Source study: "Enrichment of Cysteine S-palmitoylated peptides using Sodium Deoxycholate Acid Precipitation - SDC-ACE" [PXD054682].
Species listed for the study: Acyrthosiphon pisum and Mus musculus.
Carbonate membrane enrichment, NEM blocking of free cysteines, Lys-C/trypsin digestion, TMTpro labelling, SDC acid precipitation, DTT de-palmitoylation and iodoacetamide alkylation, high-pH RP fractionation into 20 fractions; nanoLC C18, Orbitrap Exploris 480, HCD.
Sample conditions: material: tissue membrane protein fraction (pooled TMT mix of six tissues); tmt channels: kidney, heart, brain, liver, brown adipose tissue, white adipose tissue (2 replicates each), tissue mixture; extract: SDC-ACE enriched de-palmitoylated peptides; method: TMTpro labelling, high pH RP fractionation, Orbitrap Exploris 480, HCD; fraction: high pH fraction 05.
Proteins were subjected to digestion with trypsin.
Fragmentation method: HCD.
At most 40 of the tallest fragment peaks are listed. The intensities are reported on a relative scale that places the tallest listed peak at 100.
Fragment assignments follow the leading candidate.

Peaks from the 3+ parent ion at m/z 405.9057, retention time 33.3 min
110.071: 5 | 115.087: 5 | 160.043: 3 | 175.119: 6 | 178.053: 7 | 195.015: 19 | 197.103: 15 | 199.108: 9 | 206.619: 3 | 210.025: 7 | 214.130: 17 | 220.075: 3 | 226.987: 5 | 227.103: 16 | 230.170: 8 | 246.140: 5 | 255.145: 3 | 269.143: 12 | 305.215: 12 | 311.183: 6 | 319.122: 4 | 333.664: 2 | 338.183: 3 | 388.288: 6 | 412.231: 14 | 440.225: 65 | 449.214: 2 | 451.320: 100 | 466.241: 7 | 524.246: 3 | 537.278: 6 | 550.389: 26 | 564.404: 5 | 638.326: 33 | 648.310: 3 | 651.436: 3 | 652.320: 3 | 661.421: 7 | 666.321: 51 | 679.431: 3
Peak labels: 197.103 [b2-NH3], 199.108 [int(PE-CO)], 214.130 [b2], 227.103 [int(PE)], 269.143 [b5^2], 305.215 [tag ion], 311.183 [b3], 333.664 [b6^2], 412.231 [a4], 440.225 [b4], 451.320 [y1], 537.278 [b5], 550.389 [y2], 638.326 [a6], 648.310 [b6-H2O], 661.421 [y3-H2O], 666.321 [b6], 679.431 [y3]
Best hit: GRPEPEVK[TMTpro]
Match confidence: 99%
Mods: a TMTpro tag on K8; Theoretical neutral mass: 1214.6944 Da; Error: +0.7 ppm; Cleavages seen: 6 of 7; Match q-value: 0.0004; From protein: Titin (Ttn, A2ASS6); Residues: 26922-26929; Organism: Mus musculus; Observed mass: 1214.695 Da